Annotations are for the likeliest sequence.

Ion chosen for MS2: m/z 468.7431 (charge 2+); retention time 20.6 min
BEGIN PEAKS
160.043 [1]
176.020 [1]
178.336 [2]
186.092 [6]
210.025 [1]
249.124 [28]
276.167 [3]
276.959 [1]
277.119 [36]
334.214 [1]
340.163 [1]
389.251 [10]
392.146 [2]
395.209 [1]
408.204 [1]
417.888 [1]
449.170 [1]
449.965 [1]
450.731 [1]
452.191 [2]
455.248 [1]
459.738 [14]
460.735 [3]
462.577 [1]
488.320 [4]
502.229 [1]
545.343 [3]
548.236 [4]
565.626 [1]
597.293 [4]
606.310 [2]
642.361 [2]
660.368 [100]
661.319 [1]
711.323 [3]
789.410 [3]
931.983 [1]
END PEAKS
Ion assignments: 276.167 y2 +TR; 389.251 y3 +I; 488.320 y4 +V; 545.343 y5 +G; 660.368 y6 +N(deam); 789.410 y7 +E; 395.209 y7²⁺; 277.119 b2 +FE; 392.146 b3 +N(deam); 449.170 b4 +G; 548.236 b5 +V; 661.319 b6 +I; 642.361 y6-H2O; 249.124 a2; 459.738 parent-H2O²⁺
Best hit: FEN(deam)GVITR (99%)
Mods: deamidation on N3; Formula: C41H65N11O14; Theoretical neutral mass: 935.4712 Da; Error: +0.4 ppm; Share of listed intensity explained: 85%; Cleavages seen: 6 of 7; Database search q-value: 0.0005

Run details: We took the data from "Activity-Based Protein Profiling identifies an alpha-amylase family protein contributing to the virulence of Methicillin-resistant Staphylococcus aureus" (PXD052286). The biological material was derived from Staphylococcus aureus. The sample: strain: USA300 JE2; material: cells; medium: tryptic soy agar with 100 mM MgCl2; time: 24 h growth; extract: streptavidin enrichment of probe-labelled proteins. Cleavage enzyme: trypsin. Precursors were fragmented using CID; instrument: LTQ Orbitrap.